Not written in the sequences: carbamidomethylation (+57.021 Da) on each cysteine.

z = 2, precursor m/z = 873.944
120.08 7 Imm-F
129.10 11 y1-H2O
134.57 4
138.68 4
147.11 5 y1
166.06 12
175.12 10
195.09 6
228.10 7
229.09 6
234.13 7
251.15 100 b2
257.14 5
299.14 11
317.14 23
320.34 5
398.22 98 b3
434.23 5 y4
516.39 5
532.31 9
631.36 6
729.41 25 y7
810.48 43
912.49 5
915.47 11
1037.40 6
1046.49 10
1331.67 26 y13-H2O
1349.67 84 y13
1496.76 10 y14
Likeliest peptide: IHFPMASYAPVVSAEK, 90%
Theoretical neutral mass: 1745.8811 Da | Explained intensity: 65% | Bonds covered: 5 of 15 | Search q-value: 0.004 | Precursor neutral mass: 1745.873 Da | Order not shown by the fragments: I1-H2, P4-A9, P10-V12, S13-E15

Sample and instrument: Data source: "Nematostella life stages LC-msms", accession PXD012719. The sample was sourced from Nematostella vectensis. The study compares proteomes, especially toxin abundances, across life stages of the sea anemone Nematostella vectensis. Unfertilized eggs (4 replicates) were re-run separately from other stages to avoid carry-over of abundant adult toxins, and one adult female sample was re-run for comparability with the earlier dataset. Protein digestion was performed with trypsin. The mass spectrometer used for acquisition was Q Exactive. The peak lists were processed by MaxQuant, which moves fragments of known charge to their 1+ m/z.